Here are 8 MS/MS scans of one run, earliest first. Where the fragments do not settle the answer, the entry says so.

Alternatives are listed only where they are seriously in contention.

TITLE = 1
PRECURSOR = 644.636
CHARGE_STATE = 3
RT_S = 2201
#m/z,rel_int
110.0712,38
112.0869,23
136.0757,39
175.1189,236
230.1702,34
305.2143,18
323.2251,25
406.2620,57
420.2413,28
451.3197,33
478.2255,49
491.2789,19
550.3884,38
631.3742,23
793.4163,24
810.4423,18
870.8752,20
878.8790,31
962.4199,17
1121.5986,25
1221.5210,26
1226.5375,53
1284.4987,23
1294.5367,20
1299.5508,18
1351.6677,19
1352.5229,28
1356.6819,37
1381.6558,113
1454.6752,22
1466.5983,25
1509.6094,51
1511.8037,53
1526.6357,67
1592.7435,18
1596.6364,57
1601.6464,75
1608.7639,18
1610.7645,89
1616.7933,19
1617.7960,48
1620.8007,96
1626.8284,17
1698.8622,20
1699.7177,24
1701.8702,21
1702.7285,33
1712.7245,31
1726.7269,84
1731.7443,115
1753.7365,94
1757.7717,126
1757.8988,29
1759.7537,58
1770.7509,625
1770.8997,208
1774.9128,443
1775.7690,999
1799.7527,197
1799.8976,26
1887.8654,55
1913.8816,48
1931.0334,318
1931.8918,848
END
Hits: no peptide assigned

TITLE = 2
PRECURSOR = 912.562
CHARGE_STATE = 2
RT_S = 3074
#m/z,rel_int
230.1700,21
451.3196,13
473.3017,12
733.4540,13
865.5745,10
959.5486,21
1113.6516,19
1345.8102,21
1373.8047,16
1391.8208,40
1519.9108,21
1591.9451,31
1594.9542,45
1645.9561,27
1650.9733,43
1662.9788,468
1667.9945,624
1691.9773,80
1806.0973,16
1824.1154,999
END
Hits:
1. (tmtpro)-QK(tmtpro)PEFLK(tmtpro) with a sodium ion in place of a proton (+21.982 Da); the site is not settled - 40%
Matched peaks: 451.3196 is y_1; 865.5745 is b_2; 959.5486 is y_5; 1113.6516 is b_4; 1345.8102 is a_6; 1373.8047 is b_6; 1824.1154 is precursor

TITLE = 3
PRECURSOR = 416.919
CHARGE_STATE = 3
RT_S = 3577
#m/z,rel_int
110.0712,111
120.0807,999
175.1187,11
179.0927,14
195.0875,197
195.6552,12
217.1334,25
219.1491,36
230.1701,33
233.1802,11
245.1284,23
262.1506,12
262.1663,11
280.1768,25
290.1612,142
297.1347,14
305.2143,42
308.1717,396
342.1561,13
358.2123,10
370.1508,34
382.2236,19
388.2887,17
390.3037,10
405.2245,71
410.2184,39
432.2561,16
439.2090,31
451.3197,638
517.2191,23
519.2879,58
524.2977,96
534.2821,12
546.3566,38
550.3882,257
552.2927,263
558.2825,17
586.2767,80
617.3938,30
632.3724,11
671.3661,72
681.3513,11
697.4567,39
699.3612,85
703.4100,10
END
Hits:
1. HGIPFFVK(tmtpro) - 99%
Matched peaks: 110.0712 is imm(H); 120.0807 is imm(F); 195.0875 is b_2; 217.1334 is int. PF-28; 245.1284 is int. PF; 280.1768 is a_3; 290.1612 is b_3-18; 305.2143 is whole tag; 308.1717 is b_3; 358.2123 is int. IPF; 405.2245 is b_4; 451.3197 is y_1; 524.2977 is a_5; 534.2821 is b_5-18; 550.3882 is y_2; 552.2927 is b_5; 671.3661 is a_6; 681.3513 is b_6-18; 697.4567 is y_3; 699.3612 is b_6

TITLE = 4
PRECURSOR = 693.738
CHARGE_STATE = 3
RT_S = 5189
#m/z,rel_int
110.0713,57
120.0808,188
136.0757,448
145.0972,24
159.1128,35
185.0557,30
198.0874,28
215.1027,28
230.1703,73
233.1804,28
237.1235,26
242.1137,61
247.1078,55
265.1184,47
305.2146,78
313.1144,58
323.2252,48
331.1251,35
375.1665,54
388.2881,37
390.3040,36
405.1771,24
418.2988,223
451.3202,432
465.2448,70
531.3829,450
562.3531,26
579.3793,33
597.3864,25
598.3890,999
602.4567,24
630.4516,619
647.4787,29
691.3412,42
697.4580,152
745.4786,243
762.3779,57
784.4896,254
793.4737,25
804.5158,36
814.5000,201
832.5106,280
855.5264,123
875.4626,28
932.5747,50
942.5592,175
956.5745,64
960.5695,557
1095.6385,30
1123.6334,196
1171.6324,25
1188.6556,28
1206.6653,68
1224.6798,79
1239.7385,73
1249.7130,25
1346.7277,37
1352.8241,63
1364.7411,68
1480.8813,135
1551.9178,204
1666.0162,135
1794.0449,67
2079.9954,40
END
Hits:
1. (tmtpro)-ILVN(deam)SQYTASVFK(tmtpro) - 99%
Matched peaks: 120.0808 is imm(F); 136.0757 is imm(Y); 215.1027 is int. VN(deam); 237.1235 is int. YT-28; 247.1078 is int. YT-18; 265.1184 is int. YT; 305.2146 is whole tag; 313.1144 is int. N(deam)SQ-18; 331.1251 is int. N(deam)SQ; 390.3040 is a_1; 418.2988 is b_1; 451.3202 is y_1; 531.3829 is b_2; 598.3890 is y_2; 602.4567 is a_3; 630.4516 is b_3; 697.4580 is y_3; 745.4786 is b_4; 784.4896 is y_4; 804.5158 is a_5; 814.5000 is b_5-18; 832.5106 is b_5; 855.5264 is y_5; 932.5747 is a_6; 942.5592 is b_6-18; 956.5745 is y_6; 960.5695 is b_6; 1095.6385 is a_7; 1123.6334 is b_7; 1206.6653 is b_8-18; 1224.6798 is b_8; 1364.7411 is b_10-18

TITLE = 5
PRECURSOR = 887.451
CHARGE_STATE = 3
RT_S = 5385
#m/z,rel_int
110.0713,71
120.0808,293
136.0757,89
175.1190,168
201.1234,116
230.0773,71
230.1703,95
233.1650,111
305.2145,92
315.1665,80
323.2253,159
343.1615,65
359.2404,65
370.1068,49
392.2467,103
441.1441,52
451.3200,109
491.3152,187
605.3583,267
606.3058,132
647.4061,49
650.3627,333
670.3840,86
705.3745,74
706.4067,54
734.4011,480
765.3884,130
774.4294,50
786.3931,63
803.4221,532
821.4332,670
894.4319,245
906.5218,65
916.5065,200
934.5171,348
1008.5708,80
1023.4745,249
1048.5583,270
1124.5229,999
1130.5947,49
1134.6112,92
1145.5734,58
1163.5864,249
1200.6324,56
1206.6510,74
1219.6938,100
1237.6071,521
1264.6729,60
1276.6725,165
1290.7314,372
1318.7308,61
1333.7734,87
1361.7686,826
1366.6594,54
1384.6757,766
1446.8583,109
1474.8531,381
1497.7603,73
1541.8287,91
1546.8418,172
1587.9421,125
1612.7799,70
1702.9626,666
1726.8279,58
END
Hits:
1. (tmtpro)-SVNESLNN(deam)LFITEEDYQALR - 99%
Matched peaks: 120.0808 is imm(F); 136.0757 is imm(Y); 175.1190 is y_1; 201.1234 is int. SL; 230.0773 is int. NN(deam); 305.2145 is whole tag; 315.1665 is int. SLN; 343.1615 is int. VNE; 359.2404 is y_3; 392.2467 is b_1; 491.3152 is b_2; 605.3583 is b_3; 650.3627 is y_5; 706.4067 is a_4; 734.4011 is b_4; 765.3884 is y_6; 803.4221 is b_5-18; 821.4332 is b_5; 894.4319 is y_7; 906.5218 is a_6; 916.5065 is b_6-18; 934.5171 is b_6; 1023.4745 is y_8; 1048.5583 is b_7; 1124.5229 is y_9; 1145.5734 is b_8-18; 1163.5864 is b_8; 1237.6071 is y_10; 1276.6725 is b_9; 1366.6594 is y_11-18; 1384.6757 is y_11; 1497.7603 is y_12; 1612.7799 is y_13; 1726.8279 is y_14

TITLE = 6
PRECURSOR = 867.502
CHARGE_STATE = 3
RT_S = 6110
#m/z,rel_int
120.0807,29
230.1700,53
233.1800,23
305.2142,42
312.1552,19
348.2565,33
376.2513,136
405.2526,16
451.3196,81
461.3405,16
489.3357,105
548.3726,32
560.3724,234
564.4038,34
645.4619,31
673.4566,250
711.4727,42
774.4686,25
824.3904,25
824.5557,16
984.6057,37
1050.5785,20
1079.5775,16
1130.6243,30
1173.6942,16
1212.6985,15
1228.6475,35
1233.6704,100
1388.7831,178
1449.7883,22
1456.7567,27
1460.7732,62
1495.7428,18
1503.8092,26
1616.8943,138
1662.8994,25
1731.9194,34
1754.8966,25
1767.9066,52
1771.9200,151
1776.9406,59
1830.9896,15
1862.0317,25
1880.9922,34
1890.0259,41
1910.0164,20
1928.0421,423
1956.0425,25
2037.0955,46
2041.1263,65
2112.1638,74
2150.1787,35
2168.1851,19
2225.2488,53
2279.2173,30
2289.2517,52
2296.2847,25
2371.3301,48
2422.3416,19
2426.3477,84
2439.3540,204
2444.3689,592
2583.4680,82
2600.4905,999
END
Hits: unidentified

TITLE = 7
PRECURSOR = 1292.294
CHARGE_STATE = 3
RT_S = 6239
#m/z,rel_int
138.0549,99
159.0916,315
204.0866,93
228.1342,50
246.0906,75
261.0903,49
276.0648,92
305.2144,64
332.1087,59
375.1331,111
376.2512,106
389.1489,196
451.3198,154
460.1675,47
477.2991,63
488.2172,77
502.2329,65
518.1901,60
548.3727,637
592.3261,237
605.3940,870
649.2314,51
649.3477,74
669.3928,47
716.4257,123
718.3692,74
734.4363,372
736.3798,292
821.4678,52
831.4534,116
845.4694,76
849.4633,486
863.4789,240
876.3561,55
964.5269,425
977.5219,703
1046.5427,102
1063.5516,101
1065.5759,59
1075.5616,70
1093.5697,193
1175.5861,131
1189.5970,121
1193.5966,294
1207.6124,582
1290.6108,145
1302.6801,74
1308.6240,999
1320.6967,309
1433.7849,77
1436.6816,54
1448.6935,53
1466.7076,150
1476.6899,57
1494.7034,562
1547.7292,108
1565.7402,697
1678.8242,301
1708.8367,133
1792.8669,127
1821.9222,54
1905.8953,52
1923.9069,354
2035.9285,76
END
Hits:
1. (tmtpro)-ATDGSLQSEDWALNMEIC(cam)DIINETEEGPK(tmtpro) at M+1 - 99%
Matched peaks: 159.0916 is imm(W); 228.1342 is int. LN; 246.0906 is int. NM; 261.0903 is int. ME; 276.0648 is int. C(cam)D; 305.2144 is whole tag; 332.1087 is int. SED; 375.1331 is int. NME; 376.2512 is b_1; 389.1489 is int. IC(cam)D; 451.3198 is y_1; 460.1675 is int. QSED; 477.2991 is b_2; 488.2172 is int. LNME; 502.2329 is int. IC(cam)DI; 518.1901 is int. SEDW; 548.3727 is y_2; 592.3261 is b_3; 605.3940 is y_3; 649.3477 is b_4; 716.4257 is y_4-18; 718.3692 is b_5-18; 734.4363 is y_4; 736.3798 is b_5; 821.4678 is a_6; 831.4534 is b_6-18; 845.4694 is y_5-18; 849.4633 is b_6; 863.4789 is y_5; 964.5269 is y_6; 977.5219 is b_7; 1046.5427 is b_8-18; 1075.5616 is y_7-18; 1093.5697 is y_7; 1175.5861 is b_9-18; 1189.5970 is y_8-18; 1193.5966 is b_9; 1207.6124 is y_8; 1290.6108 is b_10-18; 1302.6801 is y_9-18; 1308.6240 is b_10; 1320.6967 is y_9; 1433.7849 is y_10; 1466.7076 is a_11; 1476.6899 is b_11-18; 1494.7034 is b_11; 1547.7292 is b_12-18; 1565.7402 is b_12; 1678.8242 is b_13; 1708.8367 is y_12; 1792.8669 is b_14; 1821.9222 is y_13; 1905.8953 is b_15-18; 1923.9069 is b_15; 2035.9285 is b_16-17

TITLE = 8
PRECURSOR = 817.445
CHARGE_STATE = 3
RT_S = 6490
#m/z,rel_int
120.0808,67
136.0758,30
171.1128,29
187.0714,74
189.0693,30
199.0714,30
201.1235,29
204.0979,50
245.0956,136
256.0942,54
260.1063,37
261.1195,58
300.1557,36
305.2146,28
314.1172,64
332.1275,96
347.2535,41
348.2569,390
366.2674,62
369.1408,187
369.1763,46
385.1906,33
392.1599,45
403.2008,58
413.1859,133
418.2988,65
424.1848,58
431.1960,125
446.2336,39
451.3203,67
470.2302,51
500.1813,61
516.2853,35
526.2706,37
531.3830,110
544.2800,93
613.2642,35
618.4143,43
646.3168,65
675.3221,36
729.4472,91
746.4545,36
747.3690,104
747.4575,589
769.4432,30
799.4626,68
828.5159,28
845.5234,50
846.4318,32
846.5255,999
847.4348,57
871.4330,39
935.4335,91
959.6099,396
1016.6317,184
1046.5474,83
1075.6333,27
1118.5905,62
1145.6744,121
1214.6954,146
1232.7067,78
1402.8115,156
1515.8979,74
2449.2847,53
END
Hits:
1. (tmtpro)-LISEVIGESLGIPM(ox)SVLMGAN - 90%
Matched peaks: 171.1128 is int. IG; 187.0714 is y_2-17; 189.0693 is int. MG; 201.1235 is int. IS; 204.0979 is y_2; 245.0956 is int. PM(ox); 260.1063 is int. MGA; 261.1195 is y_3; 300.1557 is int. IGE; 305.2146 is whole tag; 314.1172 is int. PM(ox)S-18; 332.1275 is int. PM(ox)S; 392.1599 is y_4; 418.2988 is b_1; 431.1960 is int. PM(ox)SV; 531.3830 is b_2; 544.2800 is int. PM(ox)SVL; 618.4143 is b_3; 675.3221 is int. PM(ox)SVLM; 729.4472 is b_4-18; 747.4575 is b_4; 828.5159 is b_5-18; 846.5255 is b_5; 871.4330 is y_9-64; 935.4335 is y_9; 959.6099 is b_6; 1016.6317 is b_7; 1145.6744 is b_8; 1214.6954 is b_9-18; 1232.7067 is b_9; 1402.8115 is b_11; 1515.8979 is b_12

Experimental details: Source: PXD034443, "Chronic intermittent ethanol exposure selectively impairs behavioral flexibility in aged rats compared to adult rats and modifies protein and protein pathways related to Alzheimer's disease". Biological source: Rattus norvegicus. Conditions of this sample: material: hippocampus; time: young adult (8 weeks old at start); tmt mix: ethanol gavage and water gavage rats; fraction: 14. The digestion used trypsin. Analysis was carried out on Q Exactive HF.